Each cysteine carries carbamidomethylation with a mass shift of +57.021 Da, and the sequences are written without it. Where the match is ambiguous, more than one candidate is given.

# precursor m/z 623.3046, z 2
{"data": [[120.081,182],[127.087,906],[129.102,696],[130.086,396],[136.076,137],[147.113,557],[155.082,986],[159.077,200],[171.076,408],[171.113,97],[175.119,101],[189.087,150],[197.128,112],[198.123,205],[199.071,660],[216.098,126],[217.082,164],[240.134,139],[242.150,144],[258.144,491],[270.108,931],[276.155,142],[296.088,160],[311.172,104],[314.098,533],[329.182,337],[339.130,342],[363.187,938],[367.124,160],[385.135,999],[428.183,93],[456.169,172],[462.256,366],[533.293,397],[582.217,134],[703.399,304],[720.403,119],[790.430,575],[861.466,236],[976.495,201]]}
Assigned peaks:
y(1)	147.113
y(2)	276.155
y(3)	363.187
y(4)	462.256
y(5)	533.293
y(7)	703.399
y(8)	790.430
y(9)	861.466
y(10)	976.495
b(2)	155.082
b(3)	270.108
b(4)	385.135
b(5)	456.169
y(1)-H2O	129.102
y(1)-NH3	130.086
y(2)-H2O	258.144
b(4)-H2O	367.124
b(7)-H2O	582.217
a(2)	127.087
internal-AS	159.077
internal-GL	171.113
internal-SE-CO	189.087
internal-SE-H2O	199.071
internal-ASG	216.098
internal-SE	217.082
internal-GLA	242.150
internal-ASGL	329.182
ID: [+26.0157]-AGDDASGLAVSEK
Reliability: very likely, 90%
Mods: an acetaldehyde adduct on the N-terminus; Calculated monoisotopic mass: 1244.5885 Da; Precursor mass error: +5.0 ppm; Bonds covered: 10 of 12; Stretches of unproven order: A1-G2, G7-L8

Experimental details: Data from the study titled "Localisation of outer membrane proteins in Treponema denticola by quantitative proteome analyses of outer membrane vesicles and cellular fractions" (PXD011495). The biological source of the sample is Treponema denticola ATCC 35405. The proteins underwent trypsin digestion. For these measurements the instrument was Q Exactive.